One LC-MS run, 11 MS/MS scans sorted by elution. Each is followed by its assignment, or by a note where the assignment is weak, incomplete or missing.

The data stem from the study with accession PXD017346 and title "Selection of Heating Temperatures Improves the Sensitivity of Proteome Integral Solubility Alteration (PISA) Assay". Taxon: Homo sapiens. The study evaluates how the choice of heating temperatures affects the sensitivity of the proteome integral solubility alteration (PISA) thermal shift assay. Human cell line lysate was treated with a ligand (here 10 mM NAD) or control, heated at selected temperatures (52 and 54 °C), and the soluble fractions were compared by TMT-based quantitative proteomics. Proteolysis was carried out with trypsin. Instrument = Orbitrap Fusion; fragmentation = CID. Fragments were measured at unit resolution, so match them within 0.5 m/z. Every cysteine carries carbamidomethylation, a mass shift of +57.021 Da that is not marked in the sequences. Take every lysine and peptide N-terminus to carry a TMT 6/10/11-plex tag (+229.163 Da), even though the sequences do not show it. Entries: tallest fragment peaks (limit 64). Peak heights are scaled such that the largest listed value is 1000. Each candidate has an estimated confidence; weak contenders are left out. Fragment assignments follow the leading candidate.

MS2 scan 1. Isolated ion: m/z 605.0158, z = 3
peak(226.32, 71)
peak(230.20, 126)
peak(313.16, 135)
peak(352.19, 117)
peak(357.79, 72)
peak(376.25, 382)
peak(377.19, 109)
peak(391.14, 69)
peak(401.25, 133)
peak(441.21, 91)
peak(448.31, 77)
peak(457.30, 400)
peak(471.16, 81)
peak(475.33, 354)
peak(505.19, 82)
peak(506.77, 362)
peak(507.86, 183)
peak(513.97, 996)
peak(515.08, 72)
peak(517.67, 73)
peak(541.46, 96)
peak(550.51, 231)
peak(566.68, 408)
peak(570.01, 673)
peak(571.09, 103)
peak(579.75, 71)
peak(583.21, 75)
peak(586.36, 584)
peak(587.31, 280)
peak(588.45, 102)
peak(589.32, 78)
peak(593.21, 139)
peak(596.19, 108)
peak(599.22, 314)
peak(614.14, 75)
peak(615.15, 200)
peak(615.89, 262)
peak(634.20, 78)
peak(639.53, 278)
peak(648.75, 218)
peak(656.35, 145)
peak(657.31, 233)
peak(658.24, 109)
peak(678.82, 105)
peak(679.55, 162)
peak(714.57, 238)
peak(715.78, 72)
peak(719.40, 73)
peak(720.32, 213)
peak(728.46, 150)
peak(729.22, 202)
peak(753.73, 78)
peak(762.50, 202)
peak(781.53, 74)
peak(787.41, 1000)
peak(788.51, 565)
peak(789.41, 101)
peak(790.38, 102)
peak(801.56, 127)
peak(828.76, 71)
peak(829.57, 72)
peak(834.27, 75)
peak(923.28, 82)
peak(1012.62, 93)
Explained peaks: 357.79 -> y5 2+ | 376.25 -> y1 | 377.19 -> y1 isotope | 401.25 -> y6 2+ | 457.30 -> y2-H2O | 471.16 -> b7 2+ | 475.33 -> y2 | 506.77 -> b8 2+ | 513.97 -> y9 2+ | 541.46 -> b9-H2O 2+ | 550.51 -> b9 2+ | 570.01 -> b10-H2O 2+ | 579.75 -> y10 2+ | 586.36 -> y3 | 587.31 -> y3 isotope | 599.22 -> precursor-H2O 3+ | 656.35 -> b4 | 657.31 -> y4 | 658.24 -> y4 isotope | 719.40 -> b13 2+ | 787.41 -> b5 | 788.51 -> b5 isotope | 801.56 -> y6 | 1012.62 -> b8
Peptide candidates:
  IAELMPGASGAE(-h2o)VK | 80%

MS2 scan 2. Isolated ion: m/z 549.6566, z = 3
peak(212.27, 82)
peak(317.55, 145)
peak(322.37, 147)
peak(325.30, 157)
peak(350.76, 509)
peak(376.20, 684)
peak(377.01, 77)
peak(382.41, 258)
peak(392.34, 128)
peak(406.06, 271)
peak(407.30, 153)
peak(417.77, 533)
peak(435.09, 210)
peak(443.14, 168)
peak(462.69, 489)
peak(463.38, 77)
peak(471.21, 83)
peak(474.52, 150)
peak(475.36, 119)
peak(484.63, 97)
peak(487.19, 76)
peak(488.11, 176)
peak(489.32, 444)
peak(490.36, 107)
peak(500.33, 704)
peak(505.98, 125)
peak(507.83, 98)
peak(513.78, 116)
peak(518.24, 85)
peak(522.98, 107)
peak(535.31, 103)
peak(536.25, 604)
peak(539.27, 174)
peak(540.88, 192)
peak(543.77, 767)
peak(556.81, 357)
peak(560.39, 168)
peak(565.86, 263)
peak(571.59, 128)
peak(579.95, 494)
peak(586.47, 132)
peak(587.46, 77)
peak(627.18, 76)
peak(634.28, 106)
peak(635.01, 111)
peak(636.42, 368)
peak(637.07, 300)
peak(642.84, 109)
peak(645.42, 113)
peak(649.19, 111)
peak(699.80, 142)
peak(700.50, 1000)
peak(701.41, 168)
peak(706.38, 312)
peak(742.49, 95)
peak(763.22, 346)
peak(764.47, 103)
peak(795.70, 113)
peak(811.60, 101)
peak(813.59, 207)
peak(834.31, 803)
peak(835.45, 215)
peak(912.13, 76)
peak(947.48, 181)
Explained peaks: 322.37 -> y4 2+ | 350.76 -> y5 2+ | 376.20 -> y1 | 377.01 -> y1 isotope | 417.77 -> b6 2+ | 443.14 -> y7 2+ | 471.21 -> y2-H2O | 474.52 -> b7 2+ | 487.19 -> b3 | 489.32 -> y2 | 490.36 -> y2 isotope | 543.77 -> precursor-H2O 3+ | 560.39 -> y3 | 579.95 -> b10 2+ | 627.18 -> b11-H2O 2+ | 634.28 -> b4 | 636.42 -> b11 2+ | 700.50 -> y5 | 701.41 -> y5 isotope | 763.22 -> b5 | 813.59 -> y6 | 834.31 -> b6 | 835.45 -> b6 isotope | 947.48 -> b7
Peptide candidates:
  DAAFEALGT(-h2o)ALK | 90%
Modifications: dehydration on T9; Formula: C70[13C]8H125N15[15N]2O21; Organism: Homo sapiens

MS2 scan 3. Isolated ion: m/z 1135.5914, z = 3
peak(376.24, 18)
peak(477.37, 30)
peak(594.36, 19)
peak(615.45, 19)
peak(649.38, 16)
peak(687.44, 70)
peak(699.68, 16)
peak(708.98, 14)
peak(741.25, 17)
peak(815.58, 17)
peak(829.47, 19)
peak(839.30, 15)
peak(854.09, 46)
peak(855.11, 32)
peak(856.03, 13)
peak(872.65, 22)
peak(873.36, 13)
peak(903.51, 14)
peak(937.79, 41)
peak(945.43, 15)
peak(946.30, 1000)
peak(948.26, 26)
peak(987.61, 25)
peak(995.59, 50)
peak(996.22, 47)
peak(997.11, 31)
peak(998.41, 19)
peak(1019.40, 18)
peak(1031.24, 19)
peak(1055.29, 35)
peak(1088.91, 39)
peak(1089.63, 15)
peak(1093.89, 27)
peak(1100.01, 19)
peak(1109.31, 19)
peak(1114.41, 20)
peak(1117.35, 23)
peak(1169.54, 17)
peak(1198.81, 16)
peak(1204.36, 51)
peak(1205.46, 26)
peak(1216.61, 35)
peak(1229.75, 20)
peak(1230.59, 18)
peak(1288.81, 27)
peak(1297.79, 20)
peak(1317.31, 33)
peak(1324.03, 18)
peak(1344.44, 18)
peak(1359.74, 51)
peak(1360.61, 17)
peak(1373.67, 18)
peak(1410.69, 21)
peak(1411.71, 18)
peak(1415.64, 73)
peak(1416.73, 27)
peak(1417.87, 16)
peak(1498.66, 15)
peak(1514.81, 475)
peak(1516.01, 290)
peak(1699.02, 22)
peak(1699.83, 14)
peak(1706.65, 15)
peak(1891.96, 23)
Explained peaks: 477.37 -> y2 | 687.44 -> y4 | 854.09 -> y13 2+ | 872.65 -> y6 | 946.30 -> y15 2+ | 987.61 -> y7 | 995.59 -> y16 2+ | 1088.91 -> y18 2+ | 1288.81 -> y22 2+ | 1359.74 -> b24 2+ | 1410.69 -> y10 | 1411.71 -> y10 isotope | 1415.64 -> b12 | 1416.73 -> b12 isotope | 1514.81 -> b13 | 1516.01 -> b13 isotope | 1699.02 -> b15 | 1699.83 -> b15 isotope
Peptide candidates:
  MGQLGLGNQTDAVPSPAQIM(ox)YN(deam)GQPITK | 95%
Modifications: oxidation on M20 and deamidation on N22; Formula: C142[13C]8H244N36[15N]2O47S2; Organism: Homo sapiens

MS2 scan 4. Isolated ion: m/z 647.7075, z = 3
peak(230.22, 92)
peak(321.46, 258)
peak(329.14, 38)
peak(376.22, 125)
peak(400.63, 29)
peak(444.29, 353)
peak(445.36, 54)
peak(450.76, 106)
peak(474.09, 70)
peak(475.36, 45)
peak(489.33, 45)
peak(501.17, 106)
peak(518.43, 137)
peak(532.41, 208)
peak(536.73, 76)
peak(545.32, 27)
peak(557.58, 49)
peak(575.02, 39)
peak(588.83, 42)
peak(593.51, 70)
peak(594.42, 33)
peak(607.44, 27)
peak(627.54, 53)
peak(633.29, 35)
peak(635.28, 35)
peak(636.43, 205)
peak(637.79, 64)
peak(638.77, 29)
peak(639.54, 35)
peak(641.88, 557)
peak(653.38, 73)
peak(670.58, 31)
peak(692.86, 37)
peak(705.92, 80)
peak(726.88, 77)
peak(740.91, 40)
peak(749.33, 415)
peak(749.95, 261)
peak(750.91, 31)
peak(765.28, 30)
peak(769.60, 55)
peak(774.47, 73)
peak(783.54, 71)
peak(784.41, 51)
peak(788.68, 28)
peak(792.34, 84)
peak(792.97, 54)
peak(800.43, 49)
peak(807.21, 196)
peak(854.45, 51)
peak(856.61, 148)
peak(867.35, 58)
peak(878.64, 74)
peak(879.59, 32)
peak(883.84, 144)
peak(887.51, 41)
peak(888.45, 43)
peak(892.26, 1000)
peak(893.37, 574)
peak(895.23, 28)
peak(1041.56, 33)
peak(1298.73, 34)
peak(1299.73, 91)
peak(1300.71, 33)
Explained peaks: 329.14 -> b1 | 376.22 -> y1 | 444.29 -> b2 | 445.36 -> b2 isotope | 489.33 -> y2 | 532.41 -> b7 2+ | 588.83 -> b8 2+ | 636.43 -> y3 or y8 2+ | 641.88 -> precursor-H2O 3+ | 670.58 -> b4 | 692.86 -> y9 2+ | 726.88 -> b10 2+ | 749.33 -> y10 2+ | 783.54 -> b11 2+ | 807.21 -> y11 2+ | 878.64 -> y5 | 879.59 -> y5 isotope
Peptide candidates:
  VDLLNQEIEFLK with a sodium ion in place of a proton (+21.982 Da) (unlocalised) | 90%
Organism: Homo sapiens

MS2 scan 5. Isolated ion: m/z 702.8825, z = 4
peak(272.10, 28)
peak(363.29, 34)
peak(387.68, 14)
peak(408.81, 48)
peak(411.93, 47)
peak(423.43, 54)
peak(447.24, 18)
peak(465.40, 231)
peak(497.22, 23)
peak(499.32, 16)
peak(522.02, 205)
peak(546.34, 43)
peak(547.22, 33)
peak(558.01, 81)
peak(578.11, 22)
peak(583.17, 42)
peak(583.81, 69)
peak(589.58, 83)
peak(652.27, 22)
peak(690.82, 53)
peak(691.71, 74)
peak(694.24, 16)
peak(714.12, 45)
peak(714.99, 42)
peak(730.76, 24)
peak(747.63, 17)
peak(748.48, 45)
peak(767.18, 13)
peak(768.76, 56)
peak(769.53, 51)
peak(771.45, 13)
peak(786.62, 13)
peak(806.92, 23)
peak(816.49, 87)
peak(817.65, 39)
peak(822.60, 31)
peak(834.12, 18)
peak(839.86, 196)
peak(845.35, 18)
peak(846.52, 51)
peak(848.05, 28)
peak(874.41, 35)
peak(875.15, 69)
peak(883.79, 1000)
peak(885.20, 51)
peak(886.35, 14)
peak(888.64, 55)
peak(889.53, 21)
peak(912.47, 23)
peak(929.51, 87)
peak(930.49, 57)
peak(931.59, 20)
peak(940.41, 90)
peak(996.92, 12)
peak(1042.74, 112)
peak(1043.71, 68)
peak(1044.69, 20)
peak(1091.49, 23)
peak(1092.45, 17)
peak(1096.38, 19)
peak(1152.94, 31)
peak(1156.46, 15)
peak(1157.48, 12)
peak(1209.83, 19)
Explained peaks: 272.10 -> y2 | 465.40 -> b6 2+ | 522.02 -> b7 2+ | 558.01 -> y9 2+ | 816.49 -> b5 | 817.65 -> b5 isotope | 883.79 -> y15 2+ | 929.51 -> b6 | 930.49 -> b6 isotope | 940.41 -> y16 2+ | 1042.74 -> b7 | 1043.71 -> b7 isotope
Peptide candidates:
  ILTCVLLPQLPSEPTCQENLPR with an M+1 precursor | 90%
Modifications: only the fixed ones; Formula: C120[13C]4H208N31[15N]O37S2; Organism: Homo sapiens

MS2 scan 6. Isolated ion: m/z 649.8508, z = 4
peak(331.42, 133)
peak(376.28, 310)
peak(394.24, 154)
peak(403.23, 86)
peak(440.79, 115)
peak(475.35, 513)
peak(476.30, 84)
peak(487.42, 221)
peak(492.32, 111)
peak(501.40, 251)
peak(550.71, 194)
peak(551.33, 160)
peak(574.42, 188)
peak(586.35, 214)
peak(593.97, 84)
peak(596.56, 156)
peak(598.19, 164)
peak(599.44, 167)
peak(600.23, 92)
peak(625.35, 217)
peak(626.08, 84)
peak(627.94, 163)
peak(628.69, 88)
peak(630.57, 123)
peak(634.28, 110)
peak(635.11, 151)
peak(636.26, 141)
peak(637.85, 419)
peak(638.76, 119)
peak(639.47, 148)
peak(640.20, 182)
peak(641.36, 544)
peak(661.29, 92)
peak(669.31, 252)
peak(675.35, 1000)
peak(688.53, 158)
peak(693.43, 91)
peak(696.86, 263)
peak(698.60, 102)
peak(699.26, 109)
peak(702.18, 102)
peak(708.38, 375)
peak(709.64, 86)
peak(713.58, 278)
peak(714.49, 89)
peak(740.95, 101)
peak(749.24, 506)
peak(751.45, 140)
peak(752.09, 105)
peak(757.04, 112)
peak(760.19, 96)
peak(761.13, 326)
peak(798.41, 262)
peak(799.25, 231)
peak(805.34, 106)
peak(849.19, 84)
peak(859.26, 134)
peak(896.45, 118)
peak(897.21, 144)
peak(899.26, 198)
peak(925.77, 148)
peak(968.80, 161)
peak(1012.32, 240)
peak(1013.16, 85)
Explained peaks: none made
Peptide candidates: unidentified

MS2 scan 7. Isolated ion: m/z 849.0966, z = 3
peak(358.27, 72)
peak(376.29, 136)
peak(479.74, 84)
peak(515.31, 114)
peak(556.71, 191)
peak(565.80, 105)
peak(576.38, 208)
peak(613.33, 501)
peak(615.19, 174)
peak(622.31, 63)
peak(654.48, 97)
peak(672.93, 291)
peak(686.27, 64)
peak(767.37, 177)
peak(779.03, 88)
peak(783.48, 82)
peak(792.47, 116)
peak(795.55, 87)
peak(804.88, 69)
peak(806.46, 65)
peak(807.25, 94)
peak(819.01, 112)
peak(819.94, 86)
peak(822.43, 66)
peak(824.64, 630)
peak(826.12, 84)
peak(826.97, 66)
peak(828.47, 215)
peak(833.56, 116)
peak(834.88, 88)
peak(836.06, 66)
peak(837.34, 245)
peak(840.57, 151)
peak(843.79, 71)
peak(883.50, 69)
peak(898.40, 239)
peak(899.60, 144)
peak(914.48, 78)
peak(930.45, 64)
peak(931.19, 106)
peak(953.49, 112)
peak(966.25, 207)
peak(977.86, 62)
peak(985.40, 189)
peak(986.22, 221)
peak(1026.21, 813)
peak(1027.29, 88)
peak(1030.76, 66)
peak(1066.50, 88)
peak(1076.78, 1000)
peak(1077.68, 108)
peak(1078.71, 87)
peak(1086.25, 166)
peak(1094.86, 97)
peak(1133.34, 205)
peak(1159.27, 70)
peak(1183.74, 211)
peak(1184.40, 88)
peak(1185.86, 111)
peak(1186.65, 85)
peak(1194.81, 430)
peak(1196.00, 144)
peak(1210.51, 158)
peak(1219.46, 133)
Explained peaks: none made
Peptide candidates: not identified

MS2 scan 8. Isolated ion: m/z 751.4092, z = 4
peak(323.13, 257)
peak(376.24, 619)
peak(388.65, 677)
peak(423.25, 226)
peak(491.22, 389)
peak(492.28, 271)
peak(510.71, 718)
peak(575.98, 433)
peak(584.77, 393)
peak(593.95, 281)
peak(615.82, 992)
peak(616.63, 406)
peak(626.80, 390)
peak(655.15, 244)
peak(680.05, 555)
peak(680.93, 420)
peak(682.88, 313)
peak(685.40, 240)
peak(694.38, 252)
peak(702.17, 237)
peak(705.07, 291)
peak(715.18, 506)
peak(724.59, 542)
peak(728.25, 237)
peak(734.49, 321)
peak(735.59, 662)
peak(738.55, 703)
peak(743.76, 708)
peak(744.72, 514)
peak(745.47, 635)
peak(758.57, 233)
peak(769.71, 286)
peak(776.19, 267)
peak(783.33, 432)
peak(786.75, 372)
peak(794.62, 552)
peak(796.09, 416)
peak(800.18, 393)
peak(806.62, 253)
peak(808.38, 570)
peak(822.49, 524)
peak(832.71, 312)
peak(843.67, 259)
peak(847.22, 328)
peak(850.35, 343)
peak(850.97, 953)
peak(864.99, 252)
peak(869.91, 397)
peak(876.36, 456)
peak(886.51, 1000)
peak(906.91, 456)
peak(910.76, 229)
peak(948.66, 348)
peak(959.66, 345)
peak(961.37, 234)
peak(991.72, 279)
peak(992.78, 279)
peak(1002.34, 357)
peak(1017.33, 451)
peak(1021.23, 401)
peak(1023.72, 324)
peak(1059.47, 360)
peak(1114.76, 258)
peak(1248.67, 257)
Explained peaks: 376.24 -> y1 | 491.22 -> y2 | 702.17 -> b10 2+ | 734.49 -> b4 | 743.76 -> y12 2+ | 758.57 -> b11 2+ | 776.19 -> y5 | 822.49 -> b13 2+ | 886.51 -> b14 2+ | 991.72 -> b16 2+ | 992.78 -> y16 2+
Peptide candidates:
  FDLEIAVEQQLGAQPLPFPGMDK with an M+1 precursor | 99%
Modifications: only the fixed ones; Formula: C132[13C]8H219N29[15N]2O39S; Organism: Homo sapiens

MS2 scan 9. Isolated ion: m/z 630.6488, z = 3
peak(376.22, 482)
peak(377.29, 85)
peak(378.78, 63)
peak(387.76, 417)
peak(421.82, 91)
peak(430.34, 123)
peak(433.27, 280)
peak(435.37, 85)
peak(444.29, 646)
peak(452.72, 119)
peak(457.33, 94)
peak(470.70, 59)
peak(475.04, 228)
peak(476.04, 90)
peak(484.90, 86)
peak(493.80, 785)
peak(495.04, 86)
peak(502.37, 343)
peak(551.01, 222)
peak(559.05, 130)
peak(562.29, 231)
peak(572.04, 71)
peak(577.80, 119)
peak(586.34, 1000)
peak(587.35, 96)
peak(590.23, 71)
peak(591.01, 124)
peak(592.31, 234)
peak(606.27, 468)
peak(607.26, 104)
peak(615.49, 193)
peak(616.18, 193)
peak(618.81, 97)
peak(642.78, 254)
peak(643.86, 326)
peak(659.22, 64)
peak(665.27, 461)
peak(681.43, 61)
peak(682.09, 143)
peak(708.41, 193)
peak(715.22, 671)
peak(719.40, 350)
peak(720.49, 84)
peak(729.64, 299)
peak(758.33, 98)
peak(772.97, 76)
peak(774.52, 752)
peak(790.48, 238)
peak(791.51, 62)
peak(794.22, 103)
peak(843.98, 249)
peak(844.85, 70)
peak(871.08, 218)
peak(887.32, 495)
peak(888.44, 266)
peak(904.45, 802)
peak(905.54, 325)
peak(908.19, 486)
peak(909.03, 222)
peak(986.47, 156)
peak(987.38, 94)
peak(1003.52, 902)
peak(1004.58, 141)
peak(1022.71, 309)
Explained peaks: 430.34 -> a2 | 484.90 -> b7-H2O 2+ | 493.80 -> b7 2+ | 551.01 -> b8 2+ | 586.34 -> b9 2+ | 606.27 -> y5 | 607.26 -> y5 isotope | 642.78 -> b10 2+ | 659.22 -> b4 | 708.41 -> b11 2+ | 719.40 -> y6 | 720.49 -> y6 isotope | 772.97 -> b12 2+ | 774.52 -> b5 | 790.48 -> y7 | 791.51 -> y7 isotope | 871.08 -> b14 2+ | 887.32 -> b6 | 888.44 -> b6 isotope | 904.45 -> y8 | 905.54 -> y8 isotope | 986.47 -> b7 or y9-NH3 | 1003.52 -> y9 | 1004.58 -> y9 isotope
Peptide candidates:
  NNSNDIVNAIMELT(-h2o)M | 80%
  NNSNDIVNAIME(-h2o)LTM | 5%
Organism: Homo sapiens

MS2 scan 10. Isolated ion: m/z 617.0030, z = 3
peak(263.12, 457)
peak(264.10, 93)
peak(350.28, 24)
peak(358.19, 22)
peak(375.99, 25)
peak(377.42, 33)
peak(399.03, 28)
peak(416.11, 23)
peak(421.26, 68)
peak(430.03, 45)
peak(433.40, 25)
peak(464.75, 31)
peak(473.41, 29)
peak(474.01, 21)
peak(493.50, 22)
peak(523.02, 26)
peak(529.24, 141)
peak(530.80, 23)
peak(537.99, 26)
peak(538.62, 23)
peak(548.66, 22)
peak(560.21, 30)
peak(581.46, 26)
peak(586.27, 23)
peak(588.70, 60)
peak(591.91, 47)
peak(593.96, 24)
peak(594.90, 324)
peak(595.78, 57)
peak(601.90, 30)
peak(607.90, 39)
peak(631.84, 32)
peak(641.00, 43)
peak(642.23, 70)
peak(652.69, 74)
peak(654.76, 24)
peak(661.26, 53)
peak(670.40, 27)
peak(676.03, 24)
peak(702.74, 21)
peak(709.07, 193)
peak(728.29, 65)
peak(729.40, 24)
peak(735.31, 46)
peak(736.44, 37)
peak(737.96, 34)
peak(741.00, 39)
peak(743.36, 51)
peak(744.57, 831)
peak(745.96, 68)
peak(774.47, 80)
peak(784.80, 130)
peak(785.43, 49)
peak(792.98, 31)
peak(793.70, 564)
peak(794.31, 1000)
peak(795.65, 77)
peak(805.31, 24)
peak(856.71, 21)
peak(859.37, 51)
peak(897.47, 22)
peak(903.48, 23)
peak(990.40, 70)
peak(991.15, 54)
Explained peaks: 263.12 -> y2 | 416.11 -> b1 | 529.24 -> b7-H2O 2+ or y5-NH3 | 594.90 -> b8 2+ | 661.26 -> y6 | 709.07 -> b10 2+ | 728.29 -> b4-H2O | 729.40 -> b4-H2O isotope | 744.57 -> b11 2+ | 774.47 -> y7 | 784.80 -> b12-H2O 2+ | 794.31 -> b12 2+ | 859.37 -> b5 | 903.48 -> y8 | 990.40 -> y9
Peptide candidates:
  WTQTLSELDLAVPF | 90%
Modifications: only the fixed ones; Formula: C84[13C]4H134N17[15N]O25; Organism: Homo sapiens

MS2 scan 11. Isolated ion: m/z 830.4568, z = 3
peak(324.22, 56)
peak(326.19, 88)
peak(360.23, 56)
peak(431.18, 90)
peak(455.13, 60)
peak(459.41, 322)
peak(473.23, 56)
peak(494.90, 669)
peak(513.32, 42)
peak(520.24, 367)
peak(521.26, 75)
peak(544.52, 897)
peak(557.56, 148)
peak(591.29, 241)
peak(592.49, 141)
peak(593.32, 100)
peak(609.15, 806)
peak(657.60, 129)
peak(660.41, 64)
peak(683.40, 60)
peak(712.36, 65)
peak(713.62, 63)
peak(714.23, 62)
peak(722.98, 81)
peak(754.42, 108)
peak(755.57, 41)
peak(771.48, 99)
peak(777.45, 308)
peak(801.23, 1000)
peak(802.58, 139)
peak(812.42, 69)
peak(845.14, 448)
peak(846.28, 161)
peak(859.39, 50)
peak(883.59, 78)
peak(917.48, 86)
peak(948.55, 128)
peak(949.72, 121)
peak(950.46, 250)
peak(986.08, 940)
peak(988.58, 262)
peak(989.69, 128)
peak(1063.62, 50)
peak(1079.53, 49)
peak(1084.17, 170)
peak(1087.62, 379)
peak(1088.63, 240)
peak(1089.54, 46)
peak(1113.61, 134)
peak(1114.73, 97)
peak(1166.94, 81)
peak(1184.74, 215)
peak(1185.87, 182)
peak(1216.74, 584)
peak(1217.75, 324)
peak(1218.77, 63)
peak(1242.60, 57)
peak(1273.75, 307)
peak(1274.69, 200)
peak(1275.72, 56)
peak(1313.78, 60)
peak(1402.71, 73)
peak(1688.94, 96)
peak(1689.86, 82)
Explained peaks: 324.22 -> y3 | 459.41 -> b7 2+ | 494.90 -> b8 2+ | 513.32 -> b3 | 520.24 -> y5 | 521.26 -> y5 isotope | 544.52 -> b9 2+ | 591.29 -> y6 | 657.60 -> b11 2+ | 660.41 -> b4 | 714.23 -> b12 2+ | 771.48 -> b13 2+ | 801.23 -> y8 | 845.14 -> b14 2+ | 917.48 -> b7 | 948.55 -> y9 | 950.46 -> b16 2+ | 988.58 -> b8 | 989.69 -> b8 isotope | 1063.62 -> y10 | 1087.62 -> b9 | 1088.63 -> b9 isotope | 1216.74 -> b10 | 1217.75 -> b10 isotope | 1273.75 -> y12 | 1274.69 -> y12 isotope | 1313.78 -> b11 | 1402.71 -> y13 | 1688.94 -> b14 | 1689.86 -> b14 isotope
Peptide candidates:
  IVAFADAAVEPIDFPIAPVYAA | 99%
Modifications: only the fixed ones; Formula: C117[13C]4H182N23[15N]O32; Organism: Homo sapiens